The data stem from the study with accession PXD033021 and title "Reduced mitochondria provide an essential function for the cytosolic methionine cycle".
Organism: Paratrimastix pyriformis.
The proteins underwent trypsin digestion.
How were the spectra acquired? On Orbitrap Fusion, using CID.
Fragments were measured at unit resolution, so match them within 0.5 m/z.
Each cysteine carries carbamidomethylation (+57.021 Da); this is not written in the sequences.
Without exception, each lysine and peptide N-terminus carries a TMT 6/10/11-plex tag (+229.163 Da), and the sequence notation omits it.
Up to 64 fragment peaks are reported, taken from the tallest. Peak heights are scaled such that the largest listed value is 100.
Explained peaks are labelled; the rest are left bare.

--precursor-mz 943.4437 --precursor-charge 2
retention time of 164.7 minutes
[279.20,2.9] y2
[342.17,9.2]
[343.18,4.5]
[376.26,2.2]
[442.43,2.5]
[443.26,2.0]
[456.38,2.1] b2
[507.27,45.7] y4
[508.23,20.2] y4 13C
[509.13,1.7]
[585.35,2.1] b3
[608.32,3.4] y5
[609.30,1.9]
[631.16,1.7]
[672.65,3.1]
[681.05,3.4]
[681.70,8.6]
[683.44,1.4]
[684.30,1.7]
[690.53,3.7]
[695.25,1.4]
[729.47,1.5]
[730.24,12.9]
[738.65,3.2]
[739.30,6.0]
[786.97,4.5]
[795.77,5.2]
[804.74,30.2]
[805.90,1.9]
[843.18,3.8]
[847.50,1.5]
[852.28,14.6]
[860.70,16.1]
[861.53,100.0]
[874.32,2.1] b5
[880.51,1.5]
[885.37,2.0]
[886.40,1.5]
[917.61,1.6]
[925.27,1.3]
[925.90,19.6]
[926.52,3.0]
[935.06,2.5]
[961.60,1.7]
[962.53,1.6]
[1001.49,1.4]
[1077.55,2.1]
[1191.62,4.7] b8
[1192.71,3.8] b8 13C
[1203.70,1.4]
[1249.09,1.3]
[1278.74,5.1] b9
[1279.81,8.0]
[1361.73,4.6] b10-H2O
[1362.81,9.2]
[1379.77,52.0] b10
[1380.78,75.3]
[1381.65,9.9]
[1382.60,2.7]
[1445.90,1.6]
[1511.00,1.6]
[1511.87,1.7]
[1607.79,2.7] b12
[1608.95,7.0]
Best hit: LLECESDDSTPMLF (99%)
Mods: only the fixed ones | Calculated monoisotopic mass: 1884.8688 Da | Error: +2.1 ppm | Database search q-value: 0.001 | Source protein: Transmembrane 9 superfamily member (PAPYR_7008, A0ABQ8UI02) | Termini: one end was not made by the enzyme | Residues whose order the peaks leave open: L1-L2, C4-E5, S6-D8, P11-M12, L13-F14